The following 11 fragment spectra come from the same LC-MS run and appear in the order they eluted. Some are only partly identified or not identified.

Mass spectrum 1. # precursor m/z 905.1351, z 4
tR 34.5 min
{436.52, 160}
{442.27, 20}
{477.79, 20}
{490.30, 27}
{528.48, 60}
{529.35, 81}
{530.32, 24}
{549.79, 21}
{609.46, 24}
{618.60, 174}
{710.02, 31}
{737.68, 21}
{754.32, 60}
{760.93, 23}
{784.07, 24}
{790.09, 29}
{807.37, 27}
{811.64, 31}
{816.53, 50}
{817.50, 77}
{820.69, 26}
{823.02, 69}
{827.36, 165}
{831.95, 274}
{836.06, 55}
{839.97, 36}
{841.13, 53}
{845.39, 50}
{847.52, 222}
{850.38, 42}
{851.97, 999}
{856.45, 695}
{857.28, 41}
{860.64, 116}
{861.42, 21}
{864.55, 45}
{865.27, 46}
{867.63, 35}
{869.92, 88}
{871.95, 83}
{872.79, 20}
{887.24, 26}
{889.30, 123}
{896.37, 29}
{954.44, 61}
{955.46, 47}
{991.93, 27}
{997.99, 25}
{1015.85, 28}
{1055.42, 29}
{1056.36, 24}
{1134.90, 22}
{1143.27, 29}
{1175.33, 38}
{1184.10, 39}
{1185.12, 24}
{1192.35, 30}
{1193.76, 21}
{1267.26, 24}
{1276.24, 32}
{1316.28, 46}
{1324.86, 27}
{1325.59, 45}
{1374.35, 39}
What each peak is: 436.52 [y5^2] | 490.30 [y2] | 529.35 [b3] | 530.32 [b3 isotope] | 618.60 [y9^2] | 754.32 [b6] | 856.45 [y21-H3PO4^3] | 954.44 [b8] | 955.46 [b8 isotope]
Match: (tmt)-VAEPGAEATS(ph)S(ph)TGEES(ph)GSEHPPAVPM(ox)HNK(tmt) - 0.20; alternatively (tmt)-VAEPGAEATS(ph)S(ph)TGEESGS(ph)EHPPAVPM(ox)HNK(tmt) - 0.10; alternatively (tmt)-VAEPGAEATS(ph)ST(ph)GEES(ph)GSEHPPAVPM(ox)HNK(tmt) - 0.10; alternatively (tmt)-VAEPGAEATS(ph)STGEES(ph)GS(ph)EHPPAVPM(ox)HNK(tmt) - 0.10

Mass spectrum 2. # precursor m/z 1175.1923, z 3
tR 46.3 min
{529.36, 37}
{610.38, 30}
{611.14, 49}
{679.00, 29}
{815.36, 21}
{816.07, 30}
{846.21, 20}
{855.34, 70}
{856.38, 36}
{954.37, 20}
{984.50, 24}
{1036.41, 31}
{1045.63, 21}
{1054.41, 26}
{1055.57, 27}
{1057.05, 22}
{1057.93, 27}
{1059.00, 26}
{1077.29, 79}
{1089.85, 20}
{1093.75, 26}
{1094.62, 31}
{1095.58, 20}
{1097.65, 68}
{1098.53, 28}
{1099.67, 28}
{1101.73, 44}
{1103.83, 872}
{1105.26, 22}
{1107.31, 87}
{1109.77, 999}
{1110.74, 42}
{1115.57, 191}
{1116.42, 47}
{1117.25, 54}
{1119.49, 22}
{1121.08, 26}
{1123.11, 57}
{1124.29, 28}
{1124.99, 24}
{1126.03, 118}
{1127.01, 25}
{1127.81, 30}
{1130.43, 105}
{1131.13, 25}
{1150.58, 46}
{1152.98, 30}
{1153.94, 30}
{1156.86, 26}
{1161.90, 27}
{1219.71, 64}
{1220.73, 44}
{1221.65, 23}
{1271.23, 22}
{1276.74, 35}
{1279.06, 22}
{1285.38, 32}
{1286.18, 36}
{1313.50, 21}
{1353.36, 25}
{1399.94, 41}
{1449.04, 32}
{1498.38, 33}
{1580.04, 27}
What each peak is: 529.36 [b3] | 1055.57 [b9] | 1101.73 [y19-H3PO4^2] | 1107.31 [y18^2] | 1150.58 [y19^2] | 1219.71 [y9] | 1220.73 [y9 isotope] | 1271.23 [y22-H3PO4^2] | 1285.38 [b24-H3PO4^2]
Match: (tmt)-VAEPGAEATS(ph)STGEES(ph)GSEHPPAVPMHNK(tmt) as its M+2 isotope - 0.35; alternatively (tmt)-VAEPGAEATS(ph)ST(ph)GEESGSEHPPAVPMHNK(tmt) as its M+2 isotope - 0.15; alternatively (tmt)-VAEPGAEATS(ph)S(ph)TGEESGSEHPPAVPMHNK(tmt) as its M+2 isotope - 0.10; alternatively (tmt)-VAEPGAEATSS(ph)TGEES(ph)GSEHPPAVPMHNK(tmt) as its M+2 isotope - 0.10

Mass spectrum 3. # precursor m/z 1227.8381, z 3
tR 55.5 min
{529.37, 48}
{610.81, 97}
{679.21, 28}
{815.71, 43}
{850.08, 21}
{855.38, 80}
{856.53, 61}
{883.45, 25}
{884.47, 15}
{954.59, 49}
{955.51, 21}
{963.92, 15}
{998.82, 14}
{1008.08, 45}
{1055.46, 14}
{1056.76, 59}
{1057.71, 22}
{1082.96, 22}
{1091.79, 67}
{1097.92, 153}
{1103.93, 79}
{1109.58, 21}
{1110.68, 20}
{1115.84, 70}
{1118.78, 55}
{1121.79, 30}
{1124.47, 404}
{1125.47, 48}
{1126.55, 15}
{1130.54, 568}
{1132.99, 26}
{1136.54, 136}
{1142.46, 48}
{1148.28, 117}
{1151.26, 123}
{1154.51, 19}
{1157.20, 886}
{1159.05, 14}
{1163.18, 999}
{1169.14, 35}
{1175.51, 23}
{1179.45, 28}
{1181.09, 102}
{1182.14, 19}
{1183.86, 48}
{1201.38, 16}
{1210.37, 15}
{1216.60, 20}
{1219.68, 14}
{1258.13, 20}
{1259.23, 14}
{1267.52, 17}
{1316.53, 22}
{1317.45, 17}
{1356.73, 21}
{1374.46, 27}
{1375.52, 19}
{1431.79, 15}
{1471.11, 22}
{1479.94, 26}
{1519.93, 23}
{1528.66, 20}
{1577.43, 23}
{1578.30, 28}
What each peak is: 529.37 [b3] | 610.81 [y9^2] | 815.71 [y13^2] | 850.08 [y14-H3PO4^2] | 855.38 [y5] | 883.45 [b7] | 884.47 [b7 isotope] | 1056.76 [y17^2] | 1097.92 [y18-H3PO4^2] | 1124.47 [b10-H3PO4] | 1125.47 [b10-H3PO4 isotope] | 1163.18 [b19^2] | 1356.73 [y10] | 1577.43 [y26^2]
Match: (tmt)-VAEPGAEATS(ph)S(ph)T(ph)GEES(ph)GSEHPPAVPMHNK(tmt) - 0.45; alternatively (tmt)-VAEPGAEATS(ph)S(ph)T(ph)GEESGS(ph)EHPPAVPMHNK(tmt) - 0.20; alternatively (tmt)-VAEPGAEAT(ph)SS(ph)T(ph)GEES(ph)GSEHPPAVPMHNK(tmt) - 0.05; alternatively (tmt)-VAEPGAEATS(ph)S(ph)TGEES(ph)GS(ph)EHPPAVPMHNK(tmt) - 0.05

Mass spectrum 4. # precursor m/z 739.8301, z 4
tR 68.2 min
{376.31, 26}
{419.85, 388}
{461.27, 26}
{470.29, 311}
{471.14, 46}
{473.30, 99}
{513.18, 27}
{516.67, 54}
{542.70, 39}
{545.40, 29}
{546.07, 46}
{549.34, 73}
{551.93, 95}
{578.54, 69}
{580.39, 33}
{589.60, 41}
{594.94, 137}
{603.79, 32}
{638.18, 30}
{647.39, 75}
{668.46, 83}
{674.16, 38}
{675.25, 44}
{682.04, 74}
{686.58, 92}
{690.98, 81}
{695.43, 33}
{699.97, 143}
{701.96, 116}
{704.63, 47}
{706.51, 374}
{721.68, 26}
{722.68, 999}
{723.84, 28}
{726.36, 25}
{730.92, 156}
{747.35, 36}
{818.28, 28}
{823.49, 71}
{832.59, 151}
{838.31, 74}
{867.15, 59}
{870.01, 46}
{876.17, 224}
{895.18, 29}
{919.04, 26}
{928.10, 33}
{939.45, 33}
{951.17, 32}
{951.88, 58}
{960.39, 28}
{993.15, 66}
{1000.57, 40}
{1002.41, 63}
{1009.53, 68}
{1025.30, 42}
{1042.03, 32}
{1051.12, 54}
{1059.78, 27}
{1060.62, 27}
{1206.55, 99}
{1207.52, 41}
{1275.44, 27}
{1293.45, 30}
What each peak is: 376.31 [y1] | 419.85 [y5^2] | 470.29 [y6^2] | 473.30 [y2 or b1] | 551.93 [y7^2] | 832.59 [y12^2] | 838.31 [y5] | 876.17 [y13^2] | 939.45 [y6] | 960.39 [b15-H3PO4^2] | 1009.53 [b15^2] | 1206.55 [b8] | 1207.52 [b8 isotope] | 1293.45 [b9]
Match: (tmt)-Y(ph)SPTSPTYSPT(ph)SPVYTPTS(ph)PK(tmt) - 0.30; alternatively (tmt)-Y(ph)SPTSPTYSPTS(ph)PVYTPT(ph)SPK(tmt) - 0.25; alternatively (tmt)-YS(ph)PTSPTYSPT(ph)SPVYTPT(ph)SPK(tmt) - 0.15; alternatively (tmt)-YSPTS(ph)PTYSPT(ph)SPVYTPT(ph)SPK(tmt) - 0.15

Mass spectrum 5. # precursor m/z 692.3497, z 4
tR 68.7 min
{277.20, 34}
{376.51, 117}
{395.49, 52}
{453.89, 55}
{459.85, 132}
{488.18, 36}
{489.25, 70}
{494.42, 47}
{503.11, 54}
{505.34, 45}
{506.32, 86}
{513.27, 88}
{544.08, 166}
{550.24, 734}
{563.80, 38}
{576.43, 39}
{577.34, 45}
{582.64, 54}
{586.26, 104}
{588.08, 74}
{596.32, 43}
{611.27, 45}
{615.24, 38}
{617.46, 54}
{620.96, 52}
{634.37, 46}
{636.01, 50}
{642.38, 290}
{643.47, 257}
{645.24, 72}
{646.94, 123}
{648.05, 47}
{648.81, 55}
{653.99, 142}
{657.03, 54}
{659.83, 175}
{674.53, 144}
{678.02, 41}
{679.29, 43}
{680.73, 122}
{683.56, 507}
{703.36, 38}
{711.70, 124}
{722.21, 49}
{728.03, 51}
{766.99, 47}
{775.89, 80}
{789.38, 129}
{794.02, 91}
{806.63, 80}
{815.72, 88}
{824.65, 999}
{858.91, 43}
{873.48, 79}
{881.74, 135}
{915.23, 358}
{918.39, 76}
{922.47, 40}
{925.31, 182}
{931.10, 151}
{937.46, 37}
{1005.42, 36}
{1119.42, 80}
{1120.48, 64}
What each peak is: 459.85 [b6^2] | 489.25 [y4] | 513.27 [b3] | 550.24 [y15^3] | 586.26 [y5] | 596.32 [y11^2] | 642.38 [b4] | 646.94 [y12^2] | 711.70 [y13^2] | 775.89 [y14^2] | 789.38 [b5] | 824.65 [y15^2] | 881.74 [y16^2] | 918.39 [b6] | 925.31 [y17^2] | 931.10 [b14^2] | 1005.42 [b7] | 1119.42 [b8] | 1120.48 [b8 isotope]
Match: (tmt)-ALVEFESNPEETREPGS(-h2o)PPSVQR - 0.85
Matched intensity: 48%; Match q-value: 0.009; Protein's organism: Homo sapiens

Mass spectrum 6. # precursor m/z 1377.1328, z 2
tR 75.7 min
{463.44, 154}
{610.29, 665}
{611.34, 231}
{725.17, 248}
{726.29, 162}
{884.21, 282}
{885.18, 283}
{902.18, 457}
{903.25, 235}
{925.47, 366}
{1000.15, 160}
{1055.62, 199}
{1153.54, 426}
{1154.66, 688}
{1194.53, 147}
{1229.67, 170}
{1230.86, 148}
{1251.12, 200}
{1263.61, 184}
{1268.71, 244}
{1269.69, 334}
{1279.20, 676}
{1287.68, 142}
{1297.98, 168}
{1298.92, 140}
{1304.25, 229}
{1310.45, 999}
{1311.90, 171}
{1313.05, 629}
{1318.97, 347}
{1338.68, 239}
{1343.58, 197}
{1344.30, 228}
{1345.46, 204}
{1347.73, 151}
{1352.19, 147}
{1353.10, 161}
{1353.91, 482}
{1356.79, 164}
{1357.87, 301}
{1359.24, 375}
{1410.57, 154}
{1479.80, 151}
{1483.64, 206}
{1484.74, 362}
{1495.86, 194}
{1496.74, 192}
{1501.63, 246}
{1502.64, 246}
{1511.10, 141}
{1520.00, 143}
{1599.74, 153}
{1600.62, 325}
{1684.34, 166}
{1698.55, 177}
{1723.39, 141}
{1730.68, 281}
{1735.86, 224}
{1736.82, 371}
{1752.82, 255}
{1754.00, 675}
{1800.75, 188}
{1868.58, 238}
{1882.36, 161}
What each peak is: 463.44 [y2] | 610.29 [y3] | 611.34 [y3 isotope] | 725.17 [y4] | 885.18 [b6] | 902.18 [b7-H3PO4] | 903.25 [b7-H3PO4 isotope] | 925.47 [y6] | 1000.15 [b7] | 1153.54 [y8] | 1268.71 [y9] | 1287.68 [b10-H3PO4] | 1484.74 [b11] | 1495.86 [y11] | 1496.74 [y11 isotope] | 1501.63 [b12-H3PO4] | 1502.64 [b12-H3PO4 isotope] | 1599.74 [b12] | 1600.62 [b13-H3PO4] | 1698.55 [b13] | 1735.86 [y13-NH3] | 1752.82 [y13]
Match: (tmt)-GQES(ph)SSDQEQVDVESIDFSK(tmt) as its M+1 isotope - 0.55; alternatively (tmt)-GQESS(ph)SDQEQVDVESIDFSK(tmt) as its M+1 isotope - 0.30; alternatively (tmt)-GQESSS(ph)DQEQVDVESIDFSK(tmt) as its M+1 isotope - 0.15
Protein's organism: Homo sapiens

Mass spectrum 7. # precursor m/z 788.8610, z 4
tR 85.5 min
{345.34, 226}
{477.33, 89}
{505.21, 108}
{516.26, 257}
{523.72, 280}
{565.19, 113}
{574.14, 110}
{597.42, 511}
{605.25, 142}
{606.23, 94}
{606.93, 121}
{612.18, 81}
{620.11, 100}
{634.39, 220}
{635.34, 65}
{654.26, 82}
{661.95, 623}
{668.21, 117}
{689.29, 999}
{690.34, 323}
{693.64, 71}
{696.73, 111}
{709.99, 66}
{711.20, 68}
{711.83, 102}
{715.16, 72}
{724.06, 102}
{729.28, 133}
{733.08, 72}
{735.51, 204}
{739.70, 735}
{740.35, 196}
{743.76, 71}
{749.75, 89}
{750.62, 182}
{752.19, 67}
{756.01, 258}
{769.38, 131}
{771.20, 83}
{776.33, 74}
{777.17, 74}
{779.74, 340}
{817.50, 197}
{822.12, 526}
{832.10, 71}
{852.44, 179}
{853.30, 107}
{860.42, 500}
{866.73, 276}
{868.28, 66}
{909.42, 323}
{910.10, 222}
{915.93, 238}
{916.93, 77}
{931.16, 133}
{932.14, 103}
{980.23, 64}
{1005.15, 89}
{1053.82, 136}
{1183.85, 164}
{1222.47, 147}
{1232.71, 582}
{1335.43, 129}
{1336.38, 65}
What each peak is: 345.34 [y4^2] | 477.33 [y2] | 597.42 [y6^2] | 606.93 [y12^3] | 661.95 [y7^2] | 689.29 [y4] | 690.34 [y4 isotope] | 696.73 [b10^2] | 711.83 [y15^3 or y8^2] | 817.50 [b13-H3PO4^2] | 832.10 [y11-H3PO4^2] | 852.44 [y10^2] | 860.42 [y12-H3PO4^2] | 866.73 [b13^2 or b14-H3PO4^2] | 909.42 [y12^2] | 915.93 [b14^2] | 980.23 [b15^2] | 1005.15 [b16-H3PO4^2] | 1053.82 [b16^2] | 1183.85 [b17-H3PO4^2] | 1222.47 [b8] | 1232.71 [b17^2] | 1335.43 [b9] | 1336.38 [b9 isotope]
Match: (tmt)-VIS(ph)DS(ph)ESDIGGS(ph)DVEFK(tmt)PDTK(tmt) - 0.50; alternatively (tmt)-VIS(ph)DSES(ph)DIGGS(ph)DVEFK(tmt)PDTK(tmt) - 0.25; alternatively (tmt)-VISDS(ph)ES(ph)DIGGS(ph)DVEFK(tmt)PDTK(tmt) - 0.20
Protein's organism: Homo sapiens

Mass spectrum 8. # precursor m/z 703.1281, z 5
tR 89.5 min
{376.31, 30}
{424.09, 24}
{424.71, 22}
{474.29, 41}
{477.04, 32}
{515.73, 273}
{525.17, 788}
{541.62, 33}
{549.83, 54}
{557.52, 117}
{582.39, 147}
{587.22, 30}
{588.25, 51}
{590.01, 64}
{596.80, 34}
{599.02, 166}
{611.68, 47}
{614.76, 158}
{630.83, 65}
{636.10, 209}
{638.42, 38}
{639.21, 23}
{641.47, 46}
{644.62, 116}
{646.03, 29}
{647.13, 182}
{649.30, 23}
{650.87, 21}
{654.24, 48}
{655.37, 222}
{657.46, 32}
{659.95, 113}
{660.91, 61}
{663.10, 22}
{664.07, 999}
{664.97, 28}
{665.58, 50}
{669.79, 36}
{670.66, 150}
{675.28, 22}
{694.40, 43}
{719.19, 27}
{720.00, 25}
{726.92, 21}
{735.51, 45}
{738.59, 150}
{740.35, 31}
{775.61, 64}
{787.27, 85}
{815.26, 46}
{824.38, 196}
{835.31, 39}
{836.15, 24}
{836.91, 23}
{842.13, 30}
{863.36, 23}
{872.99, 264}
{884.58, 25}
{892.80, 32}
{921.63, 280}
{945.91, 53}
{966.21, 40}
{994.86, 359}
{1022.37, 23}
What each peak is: 376.31 [y1] | 599.02 [b8^2] | 636.10 [y9^2] | 647.13 [y15^3] | 655.37 [b9^2] | 738.59 [b11-H3PO4^2] | 787.27 [b11^2 or b12-H3PO4^2] | 824.38 [y12^2 or y13-H3PO4^2] | 872.99 [y13^2] | 921.63 [y14^2]
Match: (tmt)-EVHDELEDLPS(ph)PPPPLS(ph)PPPTTS(ph)PHK(tmt) - 0.70; alternatively (tmt)-EVHDELEDLPS(ph)PPPPLS(ph)PPPTT(ph)SPHK(tmt) - 0.05

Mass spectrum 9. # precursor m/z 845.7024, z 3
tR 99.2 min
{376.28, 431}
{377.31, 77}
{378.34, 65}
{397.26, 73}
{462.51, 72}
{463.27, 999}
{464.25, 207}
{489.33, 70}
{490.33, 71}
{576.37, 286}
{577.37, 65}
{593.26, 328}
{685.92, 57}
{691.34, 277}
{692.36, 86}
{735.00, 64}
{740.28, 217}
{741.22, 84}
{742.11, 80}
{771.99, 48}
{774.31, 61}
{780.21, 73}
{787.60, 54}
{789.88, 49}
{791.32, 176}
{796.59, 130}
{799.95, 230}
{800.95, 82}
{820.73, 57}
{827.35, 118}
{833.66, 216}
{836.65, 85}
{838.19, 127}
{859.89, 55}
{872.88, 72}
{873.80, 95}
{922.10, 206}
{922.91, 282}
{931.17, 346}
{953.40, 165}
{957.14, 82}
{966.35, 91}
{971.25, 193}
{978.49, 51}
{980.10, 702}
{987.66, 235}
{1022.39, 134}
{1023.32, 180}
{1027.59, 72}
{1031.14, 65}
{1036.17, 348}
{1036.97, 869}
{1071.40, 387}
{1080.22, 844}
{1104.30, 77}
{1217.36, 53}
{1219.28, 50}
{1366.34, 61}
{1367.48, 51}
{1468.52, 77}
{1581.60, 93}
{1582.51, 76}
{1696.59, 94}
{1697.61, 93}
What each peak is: 376.28 [y1] | 377.31 [y1 isotope] | 397.26 [b1] | 463.27 [y2] | 464.25 [y2 isotope] | 576.37 [y3] | 577.37 [y3 isotope] | 593.26 [b3] | 685.92 [b10-H3PO4^2] | 691.34 [y4] | 735.00 [b10^2] | 740.28 [b4] | 741.22 [b4 isotope] | 791.32 [b11^2] | 799.95 [b12-H3PO4^2] | 873.80 [b13-H3PO4^2] | 931.17 [b14-H3PO4^2] | 953.40 [y6] | 980.10 [b14^2] | 987.66 [b15-H3PO4^2] | 1022.39 [b6] | 1027.59 [b15-H2O^2] | 1031.14 [b16-H3PO4^2] | 1036.17 [b15^2] | 1071.40 [b16-H2O^2] | 1080.22 [b16^2] | 1468.52 [b10] | 1581.60 [b11] | 1582.51 [b11 isotope] | 1696.59 [b12] | 1697.61 [b12 isotope]
Match: (tmt)-S(ph)PVFS(ph)DEDSDLDFDISK(tmt) as its M+1 isotope - 0.60; alternatively (tmt)-S(ph)PVFSDEDS(ph)DLDFDISK(tmt) as its M+1 isotope - 0.40
Protein's organism: Homo sapiens

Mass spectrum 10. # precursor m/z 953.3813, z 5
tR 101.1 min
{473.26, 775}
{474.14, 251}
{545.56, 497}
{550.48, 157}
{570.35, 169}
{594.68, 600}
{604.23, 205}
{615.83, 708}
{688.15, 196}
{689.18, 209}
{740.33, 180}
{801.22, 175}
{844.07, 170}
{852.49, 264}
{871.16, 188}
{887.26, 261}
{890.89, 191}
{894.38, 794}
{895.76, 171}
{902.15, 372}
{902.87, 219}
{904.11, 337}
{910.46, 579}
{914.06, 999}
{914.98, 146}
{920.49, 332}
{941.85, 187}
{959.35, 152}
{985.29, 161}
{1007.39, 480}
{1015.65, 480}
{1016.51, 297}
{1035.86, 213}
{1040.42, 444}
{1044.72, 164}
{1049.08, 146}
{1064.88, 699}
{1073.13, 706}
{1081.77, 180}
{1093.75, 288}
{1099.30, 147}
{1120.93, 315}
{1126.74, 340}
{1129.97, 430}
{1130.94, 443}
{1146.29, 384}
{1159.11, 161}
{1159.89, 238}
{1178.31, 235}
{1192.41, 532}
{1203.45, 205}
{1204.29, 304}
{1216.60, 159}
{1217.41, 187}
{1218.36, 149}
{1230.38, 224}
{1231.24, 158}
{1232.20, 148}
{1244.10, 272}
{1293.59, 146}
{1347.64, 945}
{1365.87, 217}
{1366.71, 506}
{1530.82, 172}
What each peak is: 473.26 [y4] | 474.14 [y4 isotope] | 604.23 [y5] | 740.33 [b4] | 852.49 [b13^2] | 985.29 [b6] | 1099.30 [b7] | 1203.45 [y19^2] | 1204.29 [y20-H3PO4^2] | 1230.38 [b8] | 1231.24 [b8 isotope] | 1244.10 [y20-H2O^2] | 1365.87 [y22^2]
Match: (tmt)-FSEM(ox)MNNMGGDEDVDLPEVDGADDDSQDS(ph)DDEK(tmt)MPDLE as its M+2 isotope - 0.45; alternatively (tmt)-FSEM(ox)MNNMGGDEDVDLPEVDGADDDS(ph)QDSDDEK(tmt)MPDLE as its M+2 isotope - 0.40
Protein's organism: Homo sapiens

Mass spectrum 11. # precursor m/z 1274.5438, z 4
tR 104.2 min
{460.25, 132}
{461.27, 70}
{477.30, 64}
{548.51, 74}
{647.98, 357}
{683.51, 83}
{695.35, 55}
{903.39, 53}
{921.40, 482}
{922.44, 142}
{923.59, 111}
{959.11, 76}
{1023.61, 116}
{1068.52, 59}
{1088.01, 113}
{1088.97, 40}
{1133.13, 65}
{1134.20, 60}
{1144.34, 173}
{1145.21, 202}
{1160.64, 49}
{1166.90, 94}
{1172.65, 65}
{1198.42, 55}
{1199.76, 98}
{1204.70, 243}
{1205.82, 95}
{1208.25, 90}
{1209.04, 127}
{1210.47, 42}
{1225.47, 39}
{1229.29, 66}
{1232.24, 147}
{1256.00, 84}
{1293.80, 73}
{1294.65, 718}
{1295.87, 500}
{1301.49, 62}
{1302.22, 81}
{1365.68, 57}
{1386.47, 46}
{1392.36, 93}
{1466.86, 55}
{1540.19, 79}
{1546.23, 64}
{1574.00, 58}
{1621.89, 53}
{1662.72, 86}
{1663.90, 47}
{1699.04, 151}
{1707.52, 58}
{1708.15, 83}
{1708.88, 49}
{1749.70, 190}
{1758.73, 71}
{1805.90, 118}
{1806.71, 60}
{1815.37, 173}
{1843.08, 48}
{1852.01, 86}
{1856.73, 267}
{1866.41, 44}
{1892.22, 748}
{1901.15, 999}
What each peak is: 460.25 [b2] | 477.30 [y2] | 548.51 [y3] | 647.98 [y9^2] | 683.51 [y10^2] | 695.35 [y4] | 903.39 [y6-H2O] | 921.40 [y6] | 922.44 [y6 isotope] | 959.11 [b15^2] | 1023.61 [b16^2] | 1068.52 [y7] | 1088.01 [b17^2] | 1144.34 [b18^2] | 1204.70 [b9] | 1205.82 [b9 isotope] | 1294.65 [y9] | 1365.68 [y10] | 1466.86 [y11] | 1546.23 [y38^3] | 1699.04 [y28-H3PO4^2 or b27-H2O^2] | 1708.15 [b27^2] | 1749.70 [b28-H2O^2] | 1758.73 [b28^2] | 1815.37 [b29^2] | 1856.73 [b30-H2O^2] | 1892.22 [b31-H2O^2] | 1901.15 [b31^2 or b32-H3PO4^2]
Match: (tmt)-DDPPTHSQPDS(ph)DDEAEEIQWS(ph)DDEN(deam)TATLTAPEFPEFATK(tmt) - 0.15; alternatively (tmt)-DDPPTHSQPDS(ph)DDEAEEIQWS(ph)DDENTATLTAPEFPEFATK(tmt) as its M+1 isotope - 0.15; alternatively (tmt)-DDPPTHS(ph)QPDSDDEAEEIQWS(ph)DDENTATLTAPEFPEFATK(tmt) as its M+1 isotope - 0.15; alternatively (tmt)-DDPPT(ph)HSQPDSDDEAEEIQWS(ph)DDENTATLTAPEFPEFATK(tmt) as its M+1 isotope - 0.10

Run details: The material is from Homo sapiens. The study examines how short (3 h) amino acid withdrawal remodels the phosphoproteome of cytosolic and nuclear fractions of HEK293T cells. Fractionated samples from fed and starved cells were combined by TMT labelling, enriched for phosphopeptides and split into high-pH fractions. The sample: strain: HEK293T; material: cells; extract: phosphopeptide enrichment (Fe-NTA); fraction: 4. Proteins were cut into peptides with trypsin. Note that the data were acquired on Orbitrap Fusion Lumos with CID fragmentation. Fragment tolerance: 0.5 m/z.